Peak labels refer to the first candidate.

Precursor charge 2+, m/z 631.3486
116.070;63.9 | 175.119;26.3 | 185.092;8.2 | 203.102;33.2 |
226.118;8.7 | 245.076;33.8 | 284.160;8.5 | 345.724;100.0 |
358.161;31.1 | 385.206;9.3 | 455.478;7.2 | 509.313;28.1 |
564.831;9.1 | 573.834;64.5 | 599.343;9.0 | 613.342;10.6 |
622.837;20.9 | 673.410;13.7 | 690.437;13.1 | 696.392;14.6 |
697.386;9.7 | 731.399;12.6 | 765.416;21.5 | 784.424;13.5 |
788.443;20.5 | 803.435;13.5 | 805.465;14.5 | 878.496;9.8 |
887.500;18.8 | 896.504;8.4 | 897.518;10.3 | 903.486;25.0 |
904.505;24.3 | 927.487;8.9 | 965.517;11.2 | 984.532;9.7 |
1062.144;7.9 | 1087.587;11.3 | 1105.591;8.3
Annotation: 175.119 is y1 +R | 690.437 is y5 | 345.724 is y5++ | 805.465 is y6 +D | 509.313 is y8++ +IV | 573.834 is y9++ +E | 245.076 is b2 +DE | 358.161 is b3 +I | 673.410 is y5-NH3 | 788.443 is y6-NH3 | 887.500 is y7-NH3 | 564.831 is y9-H2O++ | 622.837 is precursor-NH3++
Ranked matches:
1) DEIVDFVIRR - 0.99
PTMs: none
Chemical formula: C56H92N16O17
Calculated mass: 1260.6826 Da
Precursor error: +0.0 ppm
Bonds covered: 6 of 9
Protein match: Ribonuclease D (rnd, A0A0D8FRB8)
Location: 372-381
Measured neutral mass: 1260.683 Da

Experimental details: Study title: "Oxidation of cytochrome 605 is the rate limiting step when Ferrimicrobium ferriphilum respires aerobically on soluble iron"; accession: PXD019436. This sample is of Ferrimicrobium acidiphilum DSM 19497 origin. Sample details: strain: DSM 19497; material: cells. enzyme=trypsin. MS2 spectra: HCD, acquired on Orbitrap Fusion.